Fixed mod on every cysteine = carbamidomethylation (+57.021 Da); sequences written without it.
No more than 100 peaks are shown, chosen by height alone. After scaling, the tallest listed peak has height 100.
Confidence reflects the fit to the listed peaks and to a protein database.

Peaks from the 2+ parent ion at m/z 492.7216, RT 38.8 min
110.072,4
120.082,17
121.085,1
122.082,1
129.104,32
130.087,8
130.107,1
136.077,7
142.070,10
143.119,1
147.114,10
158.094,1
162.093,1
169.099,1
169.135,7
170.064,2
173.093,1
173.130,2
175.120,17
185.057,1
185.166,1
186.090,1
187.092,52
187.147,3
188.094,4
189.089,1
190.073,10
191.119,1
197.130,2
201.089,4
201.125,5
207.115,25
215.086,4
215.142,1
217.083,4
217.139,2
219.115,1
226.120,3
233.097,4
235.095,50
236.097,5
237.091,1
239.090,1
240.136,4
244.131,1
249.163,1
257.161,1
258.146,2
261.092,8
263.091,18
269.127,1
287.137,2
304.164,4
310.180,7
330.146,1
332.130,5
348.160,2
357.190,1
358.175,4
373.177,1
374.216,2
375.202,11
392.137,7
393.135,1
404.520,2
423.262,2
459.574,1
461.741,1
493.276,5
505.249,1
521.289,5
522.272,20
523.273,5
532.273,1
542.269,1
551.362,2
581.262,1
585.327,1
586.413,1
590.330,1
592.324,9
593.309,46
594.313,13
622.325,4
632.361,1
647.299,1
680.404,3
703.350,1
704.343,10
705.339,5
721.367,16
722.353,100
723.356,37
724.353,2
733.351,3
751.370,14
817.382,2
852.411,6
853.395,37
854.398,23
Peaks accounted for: 175.120 y1; 304.164 y2; 375.202 y3; 522.272 y4; 593.309 y5; 722.353 y6; 853.395 y7; 263.091 b2; 392.137 b3; 158.094 y1-NH3; 287.137 y2-NH3; 357.190 y3-H2O; 358.175 y3-NH3; 505.249 y4-NH3; 704.343 y6-H2O; 235.095 a2; 173.093 int EA-CO; 191.119 int AF-CO; 201.089 int EA; 219.115 int AF; 233.097 int ME-CO; 261.092 int ME; 330.146 int EAF-H2O; 332.130 int MEA; 348.160 int EAF; 120.082 imm(F); 121.085 imm(F) 13C; 236.097 a2 13C; 523.273 y4 13C; 594.313 y5 13C; 723.356 y6 13C; 854.398 y7 13C
Possible peptides:
1. MMEAFAQ(deam)R (confident)
PTMs: deamidation on Q7; Chemical formula: C41H65N11O13S2; Precursor error: +8.3 ppm; Bonds covered: 7 of 7; Precursor neutral mass: 983.429 Da; Order taken from the database: none

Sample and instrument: Sampled organism(s): Homo sapiens. Enzyme: trypsin. For these spectra the fragmentation method was HCD.